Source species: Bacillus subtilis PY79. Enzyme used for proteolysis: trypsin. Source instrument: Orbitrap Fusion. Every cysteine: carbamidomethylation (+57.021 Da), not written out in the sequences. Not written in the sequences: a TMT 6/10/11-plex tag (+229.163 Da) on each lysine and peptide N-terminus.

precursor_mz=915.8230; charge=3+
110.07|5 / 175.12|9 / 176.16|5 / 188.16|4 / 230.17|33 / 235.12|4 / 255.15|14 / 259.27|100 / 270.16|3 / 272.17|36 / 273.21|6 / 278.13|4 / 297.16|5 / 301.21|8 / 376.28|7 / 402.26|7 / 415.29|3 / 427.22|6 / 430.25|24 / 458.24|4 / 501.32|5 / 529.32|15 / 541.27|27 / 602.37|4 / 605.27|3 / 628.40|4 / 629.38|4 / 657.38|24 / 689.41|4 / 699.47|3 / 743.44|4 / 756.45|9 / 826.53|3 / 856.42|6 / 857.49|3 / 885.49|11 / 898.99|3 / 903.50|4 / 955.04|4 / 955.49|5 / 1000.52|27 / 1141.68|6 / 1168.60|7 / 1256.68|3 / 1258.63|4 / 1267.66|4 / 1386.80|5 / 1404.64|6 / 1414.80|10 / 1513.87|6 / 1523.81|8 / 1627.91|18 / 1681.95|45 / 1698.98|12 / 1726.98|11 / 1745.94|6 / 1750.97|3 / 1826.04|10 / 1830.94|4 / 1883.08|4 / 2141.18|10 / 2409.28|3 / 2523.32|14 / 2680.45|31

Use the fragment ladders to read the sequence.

Precursor m/z 915.8230 at 3+ works out to 2744.447 Da neutral mass.

Starting from water plus a proton (19.018), the y series reads from the C-terminus:
y1 175.12: +156.10 = R
y2 272.17: +97.05 = P
y? 458.24: +186.07 = a mass that would fit W, or A + D, or E + G
y? 605.27: +147.03 = M(+15.99)
y? 1745.94: +1140.67 = unidentified residues
Last y ion to whole peptide (MH+): 999.51 = unidentified residues

b ions read from the N-terminal end; the starting point is a proton (1.007):
b1 301.21: +300.20 = A with the terminal +229.16
b2 430.25: +129.04 = E
b3 529.32: +99.07 = V
b4 657.38: +128.06 = Q
b5 756.45: +99.07 = V
b6 885.49: +129.04 = E
b7 1000.52: +115.03 = tentatively D
b9 1414.80: +414.28 = a mass that would fit G + K(+229.16)
b10 1513.87: +99.07 = V
b11 1627.91: +114.04 = N
b12 1726.98: +99.07 = V
b13 1826.04: +99.06 = V
b? 2141.18: +315.14 = a mass that would fit E + W

That gives AEVQVE{115.03}{414.28}VNVV{315.14}M(ox){186.07}PR; these steps do not settle the rest.

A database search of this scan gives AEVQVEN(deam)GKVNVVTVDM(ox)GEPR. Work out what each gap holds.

115.03: N(deam), 115.027 by calculation
414.28: GK(tmt), 414.279 by calculation
315.14: TVD, 315.143 by calculation
186.07: GE, 186.064 by calculation
Peptide mass: 2744.442 Da (calculated).

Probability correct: 99%
Fragment annotation: {"y1": 175.12, "intact tag": 230.17, "y2-17": 255.15, "y2": 272.17, "a1": 273.21, "b1": 301.21, "a2": 402.26, "int(GK)": 415.29, "b2": 430.25, "y4": 458.24, "a3": 501.32, "b3": 529.32, "y5-64": 541.27, "y5": 605.27, "int(GKVN)": 628.40, "a4": 629.38, "b4": 657.38, "b5": 756.45, "y8-64": 856.42, "a6": 857.49, "b6": 885.49, "b14-18(2+)": 955.04, "y9-64": 955.49, "b7": 1000.52, "y11-64": 1168.60, "y12-64": 1267.66, "a9": 1386.80, "b9": 1414.80, "b10": 1513.87, "b11": 1627.91, "y14-64": 1681.95, "a12": 1698.98, "b12": 1726.98, "y14": 1745.94, "b13": 1826.04, "b16": 2141.18}